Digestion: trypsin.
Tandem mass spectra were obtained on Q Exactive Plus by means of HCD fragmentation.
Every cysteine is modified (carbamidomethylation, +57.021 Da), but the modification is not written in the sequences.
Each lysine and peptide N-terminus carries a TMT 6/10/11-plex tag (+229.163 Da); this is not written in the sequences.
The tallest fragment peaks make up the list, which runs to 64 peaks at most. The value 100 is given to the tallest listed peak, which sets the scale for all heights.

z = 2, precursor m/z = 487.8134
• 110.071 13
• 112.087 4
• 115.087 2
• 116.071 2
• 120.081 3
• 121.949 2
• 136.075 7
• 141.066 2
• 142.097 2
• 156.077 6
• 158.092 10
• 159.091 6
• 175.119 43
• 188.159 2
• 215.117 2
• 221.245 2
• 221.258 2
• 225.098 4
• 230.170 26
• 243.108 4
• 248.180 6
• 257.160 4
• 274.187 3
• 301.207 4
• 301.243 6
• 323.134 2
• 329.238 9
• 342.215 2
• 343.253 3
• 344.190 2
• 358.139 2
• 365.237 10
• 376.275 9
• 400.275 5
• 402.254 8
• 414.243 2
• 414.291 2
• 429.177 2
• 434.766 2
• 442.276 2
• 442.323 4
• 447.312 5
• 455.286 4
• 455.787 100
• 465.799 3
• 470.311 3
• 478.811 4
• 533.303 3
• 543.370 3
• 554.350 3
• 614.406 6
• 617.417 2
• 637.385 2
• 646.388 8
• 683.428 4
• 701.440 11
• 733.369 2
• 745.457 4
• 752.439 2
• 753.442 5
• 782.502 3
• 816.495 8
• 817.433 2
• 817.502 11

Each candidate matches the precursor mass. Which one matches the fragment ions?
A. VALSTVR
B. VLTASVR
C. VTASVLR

VLTASVR, option B. b and y ions matched: 6 for A, 9 for B and 3 for C.

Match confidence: 99%
Fragment annotation: Imm-R-NH3 = 112.09; y_1-NH3 = 158.09; y_1 = 175.12; cleaved tag = 230.17; y_2-NH3 = 257.16; y_2 = 274.19; a_1 = 301.24; b_1 = 329.24; y_3-NH3 = 344.19; y_4-H2O = 414.24; b_2 = 442.32; precursor-H2O²⁺ = 478.81; y_5 = 533.30; b_3 = 543.37; b_4 = 614.41; y_6 = 646.39; b_5-H2O = 683.43; b_5 = 701.44; b_6-H2O = 782.50